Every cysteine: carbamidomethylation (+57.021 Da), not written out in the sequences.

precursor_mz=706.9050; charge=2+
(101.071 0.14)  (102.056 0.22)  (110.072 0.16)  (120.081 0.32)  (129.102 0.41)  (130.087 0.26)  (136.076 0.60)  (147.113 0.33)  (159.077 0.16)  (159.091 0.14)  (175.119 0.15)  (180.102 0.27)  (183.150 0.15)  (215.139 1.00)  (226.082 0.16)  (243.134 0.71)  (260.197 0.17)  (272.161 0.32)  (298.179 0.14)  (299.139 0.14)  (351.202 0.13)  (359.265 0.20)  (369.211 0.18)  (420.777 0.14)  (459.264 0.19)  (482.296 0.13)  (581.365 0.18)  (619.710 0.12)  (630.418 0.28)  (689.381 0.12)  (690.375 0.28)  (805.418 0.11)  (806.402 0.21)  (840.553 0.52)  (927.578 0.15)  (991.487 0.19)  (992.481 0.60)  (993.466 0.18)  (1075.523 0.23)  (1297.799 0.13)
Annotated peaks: y1 +K = 147.113, y2 +I = 260.197, y3 +V = 359.265, y6 +SAI = 630.418, y8 +PL = 840.553, y8(2+) = 420.777, y9 +S = 927.578, b2 +LE = 243.134, y1-18 = 129.102, y1-17 = 130.087, a2 = 215.139, internal LSA = 272.161, internal PLSA = 369.211, internal PLSAI = 482.296, internal PLSAIV = 581.365, Imm-E = 102.056
First choice: LEENSPLSAIVIK (prob. 0.99)
Modifications: none; Monoisotopic mass: 1411.7922 Da; Share of listed intensity explained: 51%; Backbone bonds with an ion: 7 of 12; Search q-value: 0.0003; Source protein: Elongation factor G (TPE_1984, S6A120); Residues: 295-307; Measured neutral mass: 1411.795 Da; Order not fixed by the main ion series: L1-E2, E3-N4, P6-L7, S8-I10

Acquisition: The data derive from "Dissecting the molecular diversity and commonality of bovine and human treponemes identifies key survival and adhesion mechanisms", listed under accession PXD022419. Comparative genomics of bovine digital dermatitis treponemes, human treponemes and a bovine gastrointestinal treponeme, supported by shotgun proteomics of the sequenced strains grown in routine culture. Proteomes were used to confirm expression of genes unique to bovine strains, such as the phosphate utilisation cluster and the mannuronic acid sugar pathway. Sample conditions: organism: Treponema pedis; material: cell pellet. Protease: trypsin. For these measurements the instrument was Q Exactive.